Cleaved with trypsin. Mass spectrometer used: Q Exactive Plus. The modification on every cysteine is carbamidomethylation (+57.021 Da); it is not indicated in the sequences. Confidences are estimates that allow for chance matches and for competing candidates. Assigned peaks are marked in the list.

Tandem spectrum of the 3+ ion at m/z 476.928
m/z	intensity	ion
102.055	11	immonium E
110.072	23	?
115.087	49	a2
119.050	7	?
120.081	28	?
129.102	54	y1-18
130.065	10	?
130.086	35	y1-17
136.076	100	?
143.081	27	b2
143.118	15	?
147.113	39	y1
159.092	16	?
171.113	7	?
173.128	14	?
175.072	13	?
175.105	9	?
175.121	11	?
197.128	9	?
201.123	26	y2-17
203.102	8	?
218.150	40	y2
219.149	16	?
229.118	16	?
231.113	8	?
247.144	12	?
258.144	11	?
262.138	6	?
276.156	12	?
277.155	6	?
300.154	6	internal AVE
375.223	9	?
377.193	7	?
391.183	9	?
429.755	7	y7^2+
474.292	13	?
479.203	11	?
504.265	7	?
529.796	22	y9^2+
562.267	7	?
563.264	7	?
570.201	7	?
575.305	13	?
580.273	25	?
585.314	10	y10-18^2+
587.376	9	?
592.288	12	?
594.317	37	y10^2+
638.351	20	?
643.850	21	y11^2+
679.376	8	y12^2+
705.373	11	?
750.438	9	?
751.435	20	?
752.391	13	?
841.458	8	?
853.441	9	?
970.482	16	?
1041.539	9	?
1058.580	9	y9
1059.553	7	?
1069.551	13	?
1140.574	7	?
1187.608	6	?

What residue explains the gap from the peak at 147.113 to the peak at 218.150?
Subtraction gives 71.037, which matches the residue mass of alanine (A) (71.037).

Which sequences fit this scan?
AAVEAEIREIEAK
Reliability: 0.99

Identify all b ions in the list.
b2.

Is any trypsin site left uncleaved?
Yes: after R8 (1 in all).

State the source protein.
Eukaryotic translation initiation factor 3 subunit E (TGGT1_273520, A0A125YQR1), residues 70 to 82.

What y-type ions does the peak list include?
y1, y2, y7, y9, y10, y11 and y12.